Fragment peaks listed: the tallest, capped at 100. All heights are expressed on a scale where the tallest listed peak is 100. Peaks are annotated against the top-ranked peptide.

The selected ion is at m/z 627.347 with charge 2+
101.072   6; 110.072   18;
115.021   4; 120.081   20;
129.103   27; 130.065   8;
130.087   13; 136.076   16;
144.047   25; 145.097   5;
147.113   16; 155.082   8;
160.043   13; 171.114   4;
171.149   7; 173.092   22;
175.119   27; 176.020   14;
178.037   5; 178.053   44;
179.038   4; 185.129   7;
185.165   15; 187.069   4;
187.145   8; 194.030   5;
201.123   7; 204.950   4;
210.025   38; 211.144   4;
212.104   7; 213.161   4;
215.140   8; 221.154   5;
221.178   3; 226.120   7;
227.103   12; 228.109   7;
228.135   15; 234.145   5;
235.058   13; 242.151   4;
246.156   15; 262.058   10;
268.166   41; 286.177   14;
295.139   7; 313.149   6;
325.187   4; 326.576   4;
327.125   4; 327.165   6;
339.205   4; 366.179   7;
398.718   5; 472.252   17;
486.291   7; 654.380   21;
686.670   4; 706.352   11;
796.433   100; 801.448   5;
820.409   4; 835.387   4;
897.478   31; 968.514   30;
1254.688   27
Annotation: 175.119 = y1 | 246.156 = y2 | 472.252 = y4 | 796.433 = y7 | 398.718 = y7++ | 897.478 = y8 | 968.514 = y9 | 173.092 = b2 | 286.177 = b3 | 155.082 = b2-H2O | 268.166 = b3-H2O | 339.205 = b4-H2O | 145.097 = a2 | 295.139 = TPN-H2O internal | 313.149 = TPN internal | 325.187 = PNL internal
Best match: ATIATPNLPEAR, 0.99
Modified residues: none
Formula: C54H92N16O18
Monoisotopic mass: 1252.6776 Da
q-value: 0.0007
Observed mass: 1252.679 Da
Order not shown by the fragments: A1-T2, P6-L8, P9-E10

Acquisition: Protease: trypsin. Instrument = Orbitrap Fusion. Fragments with a clear isotope pattern were recalculated as singly charged ions.